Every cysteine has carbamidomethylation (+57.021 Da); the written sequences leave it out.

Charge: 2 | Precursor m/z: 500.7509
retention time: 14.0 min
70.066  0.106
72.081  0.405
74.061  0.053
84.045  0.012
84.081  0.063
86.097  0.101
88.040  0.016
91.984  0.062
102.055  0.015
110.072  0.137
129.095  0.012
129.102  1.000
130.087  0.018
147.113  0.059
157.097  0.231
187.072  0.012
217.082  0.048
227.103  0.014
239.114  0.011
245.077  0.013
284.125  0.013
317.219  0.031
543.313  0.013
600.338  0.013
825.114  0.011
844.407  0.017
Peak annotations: 147.113 y1, 317.219 y3, 543.313 y5, 600.338 y6, 844.407 y8, 157.097 b2, 130.087 y1-NH3, 129.102 a2, 187.072 EG internal, 217.082 DE-CO internal, 227.103 PE internal, 245.077 DE internal, 284.125 EGP internal, 70.066 imm. P, 72.081 imm. V, 84.045 imm. E-H2O, 84.081 imm. K-NH3, 86.097 imm. L/I, 88.040 imm. D, 102.055 imm. E
Sequences that fit:
1) GVDEGPEGLK (confidence 99%)
PTMs: none | Precursor error: -0.0 ppm | Intensity explained: 89% | Precursor neutral mass: 999.487 Da | Order not fixed by the main ion series: G1-V2, D3-E4, P6-E7, G8-L9

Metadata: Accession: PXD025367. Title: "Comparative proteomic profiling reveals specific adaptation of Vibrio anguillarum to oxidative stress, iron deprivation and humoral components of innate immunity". Experimental condition: organism: Vibrio anguillarum. Digest: trypsin. Peptides were fragmented with HCD and the spectra were recorded on Q Exactive.